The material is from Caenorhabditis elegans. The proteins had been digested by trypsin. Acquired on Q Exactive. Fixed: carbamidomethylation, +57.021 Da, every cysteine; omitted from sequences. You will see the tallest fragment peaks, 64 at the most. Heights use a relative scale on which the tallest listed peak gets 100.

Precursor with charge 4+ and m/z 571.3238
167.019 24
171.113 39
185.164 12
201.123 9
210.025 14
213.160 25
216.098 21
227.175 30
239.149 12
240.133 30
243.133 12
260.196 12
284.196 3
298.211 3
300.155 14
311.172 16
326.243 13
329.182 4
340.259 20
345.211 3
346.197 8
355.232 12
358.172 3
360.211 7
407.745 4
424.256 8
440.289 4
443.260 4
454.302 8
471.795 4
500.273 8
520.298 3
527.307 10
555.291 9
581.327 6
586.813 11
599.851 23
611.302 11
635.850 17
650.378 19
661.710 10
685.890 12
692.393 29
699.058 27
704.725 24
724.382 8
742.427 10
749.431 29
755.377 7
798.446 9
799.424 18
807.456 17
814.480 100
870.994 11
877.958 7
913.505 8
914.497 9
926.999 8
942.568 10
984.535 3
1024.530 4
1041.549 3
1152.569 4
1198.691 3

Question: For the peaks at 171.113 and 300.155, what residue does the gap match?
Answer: The interval measures 129.042 and matches glutamate (E), residue mass 129.043.

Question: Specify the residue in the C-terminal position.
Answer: Lysine, i.e. K.

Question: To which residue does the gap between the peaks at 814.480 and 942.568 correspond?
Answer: It works out to 128.088, which fits lysine (K) (residue mass 128.095).

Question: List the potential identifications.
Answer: {"AVELEKELATGAQKPFPNVIK": 0.99}

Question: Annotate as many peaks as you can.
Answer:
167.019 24 unknown
171.113 39 b2
185.164 12 unknown
201.123 9 unknown
210.025 14 unknown
213.160 25 unknown
216.098 21 unknown
227.175 30 unknown
239.149 12 unknown
240.133 30 unknown
243.133 12 unknown
260.196 12 y2
284.196 3 unknown
298.211 3 unknown
300.155 14 b3
311.172 16 int. PNV
326.243 13 unknown
329.182 4 unknown
340.259 20 unknown
345.211 3 unknown
346.197 8 unknown
355.232 12 unknown
358.172 3 int. TGAQ
360.211 7 unknown
407.745 4 y7^2
424.256 8 int. PNVI
440.289 4 unknown
443.260 4 unknown
454.302 8 unknown
471.795 4 y8^2
500.273 8 int. ELEK
520.298 3 unknown
527.307 10 y9-NH3^2
555.291 9 int. PFPNV
581.327 6 unknown
586.813 11 unknown
599.851 23 y11^2
611.302 11 unknown
635.850 17 unknown
650.378 19 y12^2
661.710 10 y18^3
685.890 12 y13^2
692.393 29 unknown
699.058 27 unknown
704.725 24 y19^3
724.382 8 unknown
742.427 10 y14^2
749.431 29 unknown
755.377 7 unknown
798.446 9 y15-NH3^2
799.424 18 b7
807.456 17 unknown
814.480 100 y7
870.994 11 y16^2
877.958 7 unknown
913.505 8 unknown
914.497 9 unknown
926.999 8 y17-NH3^2
942.568 10 y8
984.535 3 unknown
1024.530 4 unknown
1041.549 3 unknown
1152.569 4 unknown
1198.691 3 y11

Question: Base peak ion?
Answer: Identity of m/z 814.480: y7 - the last 7 residues (PFPNVIK), charge 1+.